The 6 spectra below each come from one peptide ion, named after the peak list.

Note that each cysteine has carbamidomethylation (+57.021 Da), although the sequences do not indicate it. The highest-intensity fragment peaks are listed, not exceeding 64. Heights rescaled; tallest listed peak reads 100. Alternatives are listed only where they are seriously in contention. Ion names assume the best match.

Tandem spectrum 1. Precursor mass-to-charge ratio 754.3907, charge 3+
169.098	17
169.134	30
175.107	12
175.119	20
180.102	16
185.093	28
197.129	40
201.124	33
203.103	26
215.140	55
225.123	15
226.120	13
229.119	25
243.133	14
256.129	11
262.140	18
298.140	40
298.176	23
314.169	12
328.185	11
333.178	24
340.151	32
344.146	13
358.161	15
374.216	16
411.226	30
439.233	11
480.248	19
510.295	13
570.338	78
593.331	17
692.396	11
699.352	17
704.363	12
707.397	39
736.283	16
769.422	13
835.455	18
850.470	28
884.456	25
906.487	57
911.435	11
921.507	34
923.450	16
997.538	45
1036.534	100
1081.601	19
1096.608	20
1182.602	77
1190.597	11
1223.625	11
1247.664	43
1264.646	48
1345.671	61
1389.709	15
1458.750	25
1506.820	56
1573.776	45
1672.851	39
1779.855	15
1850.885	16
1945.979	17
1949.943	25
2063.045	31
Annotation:
ion	m/z
y(6)	570.338
y(11)	1182.602
y(12)	1345.671
y(9)	906.487
y(14)	1573.776
y(7)	707.397
y(15)	1672.851
b(2)-H2O	185.093
b(2)	203.103
y(13)	1458.750
b(3)-H2O	298.176
y(1)	175.119
y(8)	835.455
y(18)	1945.979
y(4)	374.216
a(2)	175.107
internal VVD	314.169
internal VDL	328.185
Leading candidate: TTLSSVVDLYFEAQHPVGAAR (confident)
Monoisotopic mass: 2260.1488 Da; Intensity explained: 35%; Bond coverage: 13 of 20; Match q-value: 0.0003; Species: Streptomyces rimosus

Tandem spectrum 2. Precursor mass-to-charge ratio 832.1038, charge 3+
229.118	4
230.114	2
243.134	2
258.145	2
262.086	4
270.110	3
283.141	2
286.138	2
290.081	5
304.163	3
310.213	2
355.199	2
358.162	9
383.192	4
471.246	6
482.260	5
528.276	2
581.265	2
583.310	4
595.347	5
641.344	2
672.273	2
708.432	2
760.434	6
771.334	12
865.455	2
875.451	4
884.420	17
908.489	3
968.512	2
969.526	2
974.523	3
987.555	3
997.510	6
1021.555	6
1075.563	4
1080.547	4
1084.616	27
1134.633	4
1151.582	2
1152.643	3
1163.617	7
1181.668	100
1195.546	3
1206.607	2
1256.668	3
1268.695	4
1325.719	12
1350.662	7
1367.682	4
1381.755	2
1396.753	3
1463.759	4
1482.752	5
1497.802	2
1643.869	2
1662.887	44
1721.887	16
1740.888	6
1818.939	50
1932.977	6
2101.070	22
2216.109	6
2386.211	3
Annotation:
ion	m/z
y(12)	1181.668
y(11)	1084.616
b(8)	884.420
y(14)	1325.719
b(7)	771.334
y(7)	760.434
b(9)	997.510
internal PGDIV	482.260
b(2)	290.081
internal PGDIVI	595.347
b(10)-H2O	1080.547
y(13)	1268.695
a(2)	262.086
internal DI	229.118
internal PGDI	383.192
y(10)	987.555
internal PGD	270.110
y(15)	1396.753
internal TAG	230.114
b(6)	672.273
internal GDI	286.138
b(11)-H2O	1151.582
y(16)	1497.802
Leading candidate: CEPGDIVIITAGSPPGVAGTTNLVR (confident)
Monoisotopic mass: 2493.2897 Da; Intensity explained: 47%; Bond coverage: 12 of 24; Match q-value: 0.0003; Species: Streptomyces rimosus

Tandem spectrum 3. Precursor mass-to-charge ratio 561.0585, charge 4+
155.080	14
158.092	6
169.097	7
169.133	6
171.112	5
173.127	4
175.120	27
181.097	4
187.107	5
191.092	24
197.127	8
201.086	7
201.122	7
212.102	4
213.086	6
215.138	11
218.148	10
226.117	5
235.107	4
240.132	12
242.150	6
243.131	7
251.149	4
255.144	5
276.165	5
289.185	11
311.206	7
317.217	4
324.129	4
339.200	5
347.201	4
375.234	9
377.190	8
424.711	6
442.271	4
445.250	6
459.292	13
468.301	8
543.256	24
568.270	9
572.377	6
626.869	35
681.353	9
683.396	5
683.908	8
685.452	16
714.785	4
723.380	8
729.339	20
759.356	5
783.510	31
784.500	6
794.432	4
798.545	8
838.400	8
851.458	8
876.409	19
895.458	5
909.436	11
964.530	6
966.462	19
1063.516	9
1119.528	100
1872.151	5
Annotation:
ion	m/z
y(12)^2	626.869
b(7)	729.339
b(8)	876.409
y(7)	685.452
y(5)	459.292
y(3)	289.185
y(2)	218.148
y(19)^3	681.353
y(9)^2	468.301
y(8)	798.545
y(2)-NH3	201.122
y(6)	572.377
internal GIA	242.150
y(13)^2	683.396
b(4)	442.271
Leading candidate: AKELGDDFISTEHLLIGIAAK (confident)
Monoisotopic mass: 2240.2052 Da; Intensity explained: 26%; Bond coverage: 12 of 20; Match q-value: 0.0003; Species: Streptomyces rimosus

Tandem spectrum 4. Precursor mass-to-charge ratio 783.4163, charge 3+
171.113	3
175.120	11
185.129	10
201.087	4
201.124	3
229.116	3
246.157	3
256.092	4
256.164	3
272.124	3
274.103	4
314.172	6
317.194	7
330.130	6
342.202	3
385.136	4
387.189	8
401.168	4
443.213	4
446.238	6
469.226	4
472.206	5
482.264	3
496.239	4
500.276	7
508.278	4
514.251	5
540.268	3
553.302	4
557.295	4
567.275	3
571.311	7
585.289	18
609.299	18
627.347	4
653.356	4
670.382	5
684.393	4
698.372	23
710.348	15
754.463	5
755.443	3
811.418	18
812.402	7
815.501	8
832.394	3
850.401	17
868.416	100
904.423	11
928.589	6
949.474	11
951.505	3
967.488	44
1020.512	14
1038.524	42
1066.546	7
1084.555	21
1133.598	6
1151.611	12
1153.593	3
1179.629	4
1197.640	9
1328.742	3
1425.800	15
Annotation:
ion	m/z
y(8)	868.416
y(9)	967.488
y(10)	1038.524
b(7)	698.372
b(11)	1084.555
y(5)	609.299
b(6)	585.289
y(8)-H2O	850.401
y(6)	710.348
y(10)-H2O	1020.512
y(11)	1151.611
y(1)	175.120
y(9)-H2O	949.474
b(2)	185.129
b(12)	1197.640
internal LGTD	387.189
y(3)	317.194
b(11)-H2O	1066.546
y(4)	446.238
y(11)-H2O	1133.598
b(3)	314.172
internal AEE	330.130
a(7)	670.382
b(5)	514.251
b(12)-H2O	1179.629
internal GTD	274.103
internal AEEA	401.168
b(4)	443.213
internal AE	201.087
internal GTD-H2O	256.092
b(5)-H2O	496.239
a(6)	557.295
y(2)	246.157
internal LG	171.113
internal DLL	342.202
internal AAL	256.164
b(6)-H2O	567.275
internal EAA	272.124
Leading candidate: LAEEAALLGTDLLAVGTTYEAAR (confident)
Monoisotopic mass: 2347.2271 Da; Intensity explained: 77%; Bond coverage: 17 of 22; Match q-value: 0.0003; Species: Streptomyces rimosus

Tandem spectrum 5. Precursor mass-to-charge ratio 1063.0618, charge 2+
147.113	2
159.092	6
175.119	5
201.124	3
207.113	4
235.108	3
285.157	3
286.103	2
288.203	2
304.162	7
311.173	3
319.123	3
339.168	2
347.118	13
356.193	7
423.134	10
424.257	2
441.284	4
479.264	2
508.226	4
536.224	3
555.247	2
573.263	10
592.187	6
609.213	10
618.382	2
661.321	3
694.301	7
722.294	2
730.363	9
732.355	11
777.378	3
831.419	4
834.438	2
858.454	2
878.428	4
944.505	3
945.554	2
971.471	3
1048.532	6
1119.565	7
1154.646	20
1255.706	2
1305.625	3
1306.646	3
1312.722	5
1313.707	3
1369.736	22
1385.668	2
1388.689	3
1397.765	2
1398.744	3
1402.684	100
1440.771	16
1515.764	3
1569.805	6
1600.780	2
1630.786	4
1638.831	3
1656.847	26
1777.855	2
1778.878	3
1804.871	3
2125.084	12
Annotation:
ion	m/z
y(16)	1656.847
y(13)	1369.736
y(10)	1154.646
y(14)	1440.771
y(6)	732.355
b(4)	356.193
y(2)	304.162
y(15)	1569.805
y(1)	175.119
y(12)	1312.722
y(7)	831.419
b(11)	971.471
y(16)-H2O	1638.831
y(5)	661.321
y(8)	944.505
internal NGI	285.157
b(4)-NH3	339.168
y(11)	1255.706
Leading candidate: LANGISEAGGTPLLVALEDER (confident)
Monoisotopic mass: 2124.1063 Da; Intensity explained: 34%; Bond coverage: 14 of 20; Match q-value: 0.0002; Species: Streptomyces rimosus

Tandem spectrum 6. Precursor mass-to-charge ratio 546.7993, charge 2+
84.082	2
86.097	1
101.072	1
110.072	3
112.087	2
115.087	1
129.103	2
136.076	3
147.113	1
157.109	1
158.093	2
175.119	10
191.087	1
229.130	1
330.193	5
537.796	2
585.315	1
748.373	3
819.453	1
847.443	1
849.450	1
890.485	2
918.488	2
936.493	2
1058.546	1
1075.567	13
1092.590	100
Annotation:
ion	m/z
parent	1092.590
y(1)	175.119
b(7)	748.373
Imm-Y	136.076
y(9)	936.493
b(9)	918.488
parent-H2O^2	537.796
Imm-R-NH3	112.087
a(9)	890.485
y(1)-NH3	158.093
a(8)	819.453
b(8)	847.443
y(2)-NH3	229.130
y(8)	849.450
b(6)	585.315
Imm-Q	101.072
y(1)-H2O	157.109
Leading candidate: RSQAAAYVAR (confident)
Monoisotopic mass: 1091.5836 Da; Intensity explained: 81%; Bond coverage: 6 of 9; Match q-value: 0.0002; Species: Streptomyces rimosus

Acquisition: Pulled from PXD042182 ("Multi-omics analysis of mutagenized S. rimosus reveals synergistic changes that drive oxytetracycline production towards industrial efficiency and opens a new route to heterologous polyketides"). The biological material was derived from Streptomyces rimosus subsp. rimosus. The protein sample was treated with trypsin for digestion. Spectra from Q Exactive HF. Charge deconvolution was applied to those fragments whose charge was readable.